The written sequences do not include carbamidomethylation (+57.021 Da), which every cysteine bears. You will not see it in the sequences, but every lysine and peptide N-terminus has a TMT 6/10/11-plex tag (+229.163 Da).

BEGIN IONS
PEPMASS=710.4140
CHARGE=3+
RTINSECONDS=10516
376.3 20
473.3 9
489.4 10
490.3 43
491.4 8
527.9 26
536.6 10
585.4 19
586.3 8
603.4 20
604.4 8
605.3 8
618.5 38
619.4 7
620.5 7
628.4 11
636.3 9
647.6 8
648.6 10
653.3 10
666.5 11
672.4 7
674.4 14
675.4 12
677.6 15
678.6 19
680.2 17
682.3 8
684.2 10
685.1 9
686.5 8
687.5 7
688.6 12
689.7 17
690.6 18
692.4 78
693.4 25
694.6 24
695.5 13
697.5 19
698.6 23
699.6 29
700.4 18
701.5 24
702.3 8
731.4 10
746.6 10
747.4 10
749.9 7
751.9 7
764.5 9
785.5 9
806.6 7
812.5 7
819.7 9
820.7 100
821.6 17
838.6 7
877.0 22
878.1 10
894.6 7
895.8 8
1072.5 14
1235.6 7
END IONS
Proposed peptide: LETVISSIYYQLNK
Assignment confidence: very strong
Mods: only the fixed ones | Chemical formula: C93[13C]8H163N19[15N]2O28 | Calculated mass: 2128.2186 Da | Precursor error: +0.8 ppm | Cleavages seen: 8 of 13 | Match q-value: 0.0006 | Protein's organism: Homo sapiens | Order not fixed by the main ion series: L1-V4, S6-I8
Fragment matches: 376.3 is y1 | 473.3 is y2-NH3 | 490.3 is y2 | 491.4 is y2 13C | 527.9 is b8-H2O++ | 585.4 is y3-H2O | 603.4 is y3 | 604.4 is y3 13C | 618.5 is b9++ | 620.5 is y8-H2O++ | 672.4 is b4 | 731.4 is y4 | 785.5 is b5 | 820.7 is b12++ | 894.6 is y5 | 1072.5 is b8 | 1235.6 is b9

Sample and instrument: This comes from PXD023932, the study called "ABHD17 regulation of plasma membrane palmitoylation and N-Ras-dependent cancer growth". Sample: Homo sapiens. The sample: strain: OCI-AML3; material: cells. The proteins underwent trypsin digestion. Fragmentation = CID. Fragment m/z values are accurate only to about 0.5.